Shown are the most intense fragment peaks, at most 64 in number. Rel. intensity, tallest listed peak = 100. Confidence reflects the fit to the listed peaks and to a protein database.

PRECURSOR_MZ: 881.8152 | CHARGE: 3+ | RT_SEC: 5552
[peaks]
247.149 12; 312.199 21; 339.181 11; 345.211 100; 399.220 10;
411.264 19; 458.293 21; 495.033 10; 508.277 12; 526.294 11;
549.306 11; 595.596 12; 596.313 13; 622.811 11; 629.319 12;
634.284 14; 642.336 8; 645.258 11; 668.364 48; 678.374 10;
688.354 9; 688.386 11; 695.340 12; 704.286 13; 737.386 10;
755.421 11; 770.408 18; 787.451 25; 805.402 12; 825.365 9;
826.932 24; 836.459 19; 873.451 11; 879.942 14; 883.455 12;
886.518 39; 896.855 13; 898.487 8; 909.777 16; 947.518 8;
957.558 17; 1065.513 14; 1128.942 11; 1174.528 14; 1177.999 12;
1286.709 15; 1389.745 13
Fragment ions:
  345.211 y3
  458.293 y4
  688.386 y6
  787.451 y7
  886.518 y8
  957.558 y9
  1389.745 y13
  411.264 b4
  526.294 b5
  668.364 b7
  508.277 b5-H2O
  737.386 b8-H2O
  836.459 b9-H2O
  399.220 ALVD internal
Best match: [Delta:H(2)C(2)]-TALVDAASVSSLLTTTEAVVTEIPTK
ID confidence: 35%
Not ruled out: -

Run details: Derived from Arabidopsis thaliana. The sample: extract: IgG bead affinity purification, in-gel tryptic digest. Cleaved with trypsin. The instrument in this experiment was maXis.